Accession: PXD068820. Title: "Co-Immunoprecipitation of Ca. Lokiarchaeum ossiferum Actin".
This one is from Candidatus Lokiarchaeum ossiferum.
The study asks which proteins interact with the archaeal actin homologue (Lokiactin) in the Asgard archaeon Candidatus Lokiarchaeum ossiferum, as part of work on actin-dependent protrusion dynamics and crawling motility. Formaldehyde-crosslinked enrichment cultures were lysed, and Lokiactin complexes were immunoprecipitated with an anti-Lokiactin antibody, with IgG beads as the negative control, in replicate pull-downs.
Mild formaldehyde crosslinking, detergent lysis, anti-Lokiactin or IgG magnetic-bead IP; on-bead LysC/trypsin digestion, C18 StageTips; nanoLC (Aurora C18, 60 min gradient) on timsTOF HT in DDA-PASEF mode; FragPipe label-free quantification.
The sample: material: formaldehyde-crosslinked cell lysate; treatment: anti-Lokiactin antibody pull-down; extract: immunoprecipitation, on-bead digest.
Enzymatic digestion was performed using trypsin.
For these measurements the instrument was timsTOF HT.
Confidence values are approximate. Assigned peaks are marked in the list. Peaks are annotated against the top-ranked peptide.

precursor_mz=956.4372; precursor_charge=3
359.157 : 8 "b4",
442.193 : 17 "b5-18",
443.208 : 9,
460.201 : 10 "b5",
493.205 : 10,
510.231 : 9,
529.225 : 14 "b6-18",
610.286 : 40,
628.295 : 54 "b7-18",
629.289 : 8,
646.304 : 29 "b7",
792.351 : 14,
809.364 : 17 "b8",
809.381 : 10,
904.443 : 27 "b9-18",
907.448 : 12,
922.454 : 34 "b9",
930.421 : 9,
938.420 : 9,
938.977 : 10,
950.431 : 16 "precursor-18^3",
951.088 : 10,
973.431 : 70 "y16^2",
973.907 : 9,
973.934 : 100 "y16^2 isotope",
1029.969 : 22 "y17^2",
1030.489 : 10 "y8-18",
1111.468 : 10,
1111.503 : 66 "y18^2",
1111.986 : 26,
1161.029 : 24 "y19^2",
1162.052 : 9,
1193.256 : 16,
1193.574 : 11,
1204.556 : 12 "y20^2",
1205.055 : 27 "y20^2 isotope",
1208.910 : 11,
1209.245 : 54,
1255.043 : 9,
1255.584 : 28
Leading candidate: ETGATSVYIPSGMVC(cam)EHEFYAYIDK
P(correct): 90%
Mods: carbamidomethylation on C15 | Elemental formula: C128H187N29O42S2 | Cleavages seen: 6 of 24 | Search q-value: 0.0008 | From protein: Uncharacterized protein (NEF87_004636, A0ABY6HYD1) | Species: Candidatus Lokiarchaeum | Neutral mass: 2866.290 Da